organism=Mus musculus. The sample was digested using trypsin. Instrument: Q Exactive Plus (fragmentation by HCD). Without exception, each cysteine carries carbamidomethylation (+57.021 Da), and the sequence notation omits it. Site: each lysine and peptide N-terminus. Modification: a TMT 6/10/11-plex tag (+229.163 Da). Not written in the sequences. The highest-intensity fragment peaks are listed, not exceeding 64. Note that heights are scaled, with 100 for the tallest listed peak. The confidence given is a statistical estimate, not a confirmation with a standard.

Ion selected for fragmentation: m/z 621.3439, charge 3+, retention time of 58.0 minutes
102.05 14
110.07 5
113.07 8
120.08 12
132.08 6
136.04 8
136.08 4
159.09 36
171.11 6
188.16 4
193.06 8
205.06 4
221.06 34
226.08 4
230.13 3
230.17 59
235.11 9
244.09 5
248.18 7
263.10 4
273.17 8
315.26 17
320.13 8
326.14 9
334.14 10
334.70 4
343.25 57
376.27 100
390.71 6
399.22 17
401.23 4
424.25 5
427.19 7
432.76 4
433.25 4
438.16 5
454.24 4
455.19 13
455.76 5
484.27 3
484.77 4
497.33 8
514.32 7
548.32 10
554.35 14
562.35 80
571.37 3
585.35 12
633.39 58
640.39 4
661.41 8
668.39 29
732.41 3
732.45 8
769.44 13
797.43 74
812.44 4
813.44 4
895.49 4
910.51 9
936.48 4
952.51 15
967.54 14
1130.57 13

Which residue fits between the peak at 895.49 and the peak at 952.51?
Subtraction gives 57.02, which matches the residue mass of glycine (G) (57.02).

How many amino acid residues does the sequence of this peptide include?
A total of 13 residues.

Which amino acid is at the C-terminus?
Lysine, symbol K.

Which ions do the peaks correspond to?
376.27	y1
562.35	y2
797.43	b6
230.17	intact tag
633.39	y3
343.25	b1
159.09	immonium W
221.06	int GM(diox)
668.39	b5
315.26	a1
952.51	y6
102.05	immonium E
554.35	b4
967.54	b8
769.44	a6
1130.57	b9
455.19	int PGGNE
334.14	int IGM(diox)
910.51	b7
235.11	int M(diox)V-CO
326.14	int PGGN
732.45	y4
497.33	b3
273.17	y2-NH3(2+)
320.13	int GM(diox)V
193.06	int GM(diox)-CO
171.11	int IG
244.09	int NE
263.10	int M(diox)V
226.08	int NE-H2O
895.49	y5
640.39	a5

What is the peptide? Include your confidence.
LPGGNEIGM(diox)VAWK
Certainty: good, 90%
Other candidates: -

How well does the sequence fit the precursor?
theoretical_mz=621.3464; error=-4.0 ppm.

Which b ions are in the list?
b1, b3, b4, b5, b6, b7, b8 and b9.

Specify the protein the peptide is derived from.
Acetyl-CoA carboxylase 1 (Acaca, Q5SWU9), residues 1650 to 1662.

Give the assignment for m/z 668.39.
The peak at m/z 668.39 comes from b5, that is, the first 5 residues (LPGGN), charge 1+.